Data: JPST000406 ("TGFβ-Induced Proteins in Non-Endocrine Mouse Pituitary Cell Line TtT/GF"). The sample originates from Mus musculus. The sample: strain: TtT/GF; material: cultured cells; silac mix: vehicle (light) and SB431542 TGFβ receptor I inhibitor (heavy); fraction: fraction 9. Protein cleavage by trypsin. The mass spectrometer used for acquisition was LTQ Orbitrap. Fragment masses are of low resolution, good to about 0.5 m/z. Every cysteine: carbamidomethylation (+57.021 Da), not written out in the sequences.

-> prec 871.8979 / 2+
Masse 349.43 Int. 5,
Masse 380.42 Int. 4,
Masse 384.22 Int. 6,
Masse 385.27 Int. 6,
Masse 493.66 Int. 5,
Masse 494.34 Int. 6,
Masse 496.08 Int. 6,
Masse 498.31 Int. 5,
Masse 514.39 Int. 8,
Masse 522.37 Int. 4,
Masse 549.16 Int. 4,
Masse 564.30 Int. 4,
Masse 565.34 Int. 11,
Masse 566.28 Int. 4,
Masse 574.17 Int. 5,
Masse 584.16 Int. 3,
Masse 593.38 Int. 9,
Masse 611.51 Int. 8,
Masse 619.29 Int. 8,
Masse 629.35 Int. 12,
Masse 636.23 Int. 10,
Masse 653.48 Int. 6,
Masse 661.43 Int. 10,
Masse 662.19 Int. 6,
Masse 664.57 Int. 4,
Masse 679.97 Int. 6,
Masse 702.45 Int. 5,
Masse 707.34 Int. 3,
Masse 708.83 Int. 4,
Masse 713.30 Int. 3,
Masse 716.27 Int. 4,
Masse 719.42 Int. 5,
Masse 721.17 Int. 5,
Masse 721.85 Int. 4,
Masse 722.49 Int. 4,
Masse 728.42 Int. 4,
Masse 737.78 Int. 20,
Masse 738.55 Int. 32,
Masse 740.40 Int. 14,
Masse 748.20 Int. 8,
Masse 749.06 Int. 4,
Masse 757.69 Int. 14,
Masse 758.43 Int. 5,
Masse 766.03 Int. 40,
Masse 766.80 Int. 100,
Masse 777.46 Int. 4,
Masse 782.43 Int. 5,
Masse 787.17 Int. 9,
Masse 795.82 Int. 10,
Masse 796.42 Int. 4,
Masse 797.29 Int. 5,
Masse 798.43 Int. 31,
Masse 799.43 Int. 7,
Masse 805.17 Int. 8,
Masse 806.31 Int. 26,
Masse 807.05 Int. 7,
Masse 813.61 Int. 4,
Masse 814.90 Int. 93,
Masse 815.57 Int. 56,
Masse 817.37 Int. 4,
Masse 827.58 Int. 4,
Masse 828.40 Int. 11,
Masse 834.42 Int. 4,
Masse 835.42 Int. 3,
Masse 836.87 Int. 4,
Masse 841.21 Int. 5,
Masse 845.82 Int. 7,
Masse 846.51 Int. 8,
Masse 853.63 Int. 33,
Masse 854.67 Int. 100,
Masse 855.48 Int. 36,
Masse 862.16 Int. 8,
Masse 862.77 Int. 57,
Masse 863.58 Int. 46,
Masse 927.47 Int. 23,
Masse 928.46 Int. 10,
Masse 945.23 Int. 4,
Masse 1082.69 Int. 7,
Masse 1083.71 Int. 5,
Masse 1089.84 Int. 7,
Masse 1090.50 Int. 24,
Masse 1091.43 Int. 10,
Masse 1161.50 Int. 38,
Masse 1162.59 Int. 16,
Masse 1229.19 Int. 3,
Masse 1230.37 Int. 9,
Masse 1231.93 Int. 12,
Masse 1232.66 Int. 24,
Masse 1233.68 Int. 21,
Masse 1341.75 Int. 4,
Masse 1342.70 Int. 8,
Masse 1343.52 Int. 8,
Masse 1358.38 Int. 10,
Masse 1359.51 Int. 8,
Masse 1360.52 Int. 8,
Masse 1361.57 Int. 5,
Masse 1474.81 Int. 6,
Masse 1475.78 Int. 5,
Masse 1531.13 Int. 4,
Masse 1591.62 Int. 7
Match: NPGNQAAYEHFETMK(+6)
Estimated confidence: 0.99
Other possibilities: none
Elemental formula: C69[13C]6H109N21O25S
Precursor error: -0.7 ppm
Protein match: Vinculin (Vcl, Q64727)
Organism: Mus musculus
Precursor neutral mass: 1741.781 Da
Labelled peaks:
385.27,y3
494.34,b5-NH3
514.39,y4
564.30,b6-H2O
565.34,b6-NH3
566.28,b6-NH3 13C
636.23,b7-NH3
661.43,y5
737.78,y12++
766.80,y13++
795.82,b14++
798.43,y6
814.90,y14++
862.77,precursor-H2O++
927.47,y7
928.46,y7 13C
1090.50,y8
1091.43,y8 13C
1161.50,y9
1162.59,y9 13C
1232.66,y10
1233.68,y10 13C
1342.70,y11-H2O
1360.52,y11
1361.57,y11 13C
1474.81,y12
1475.78,y12 13C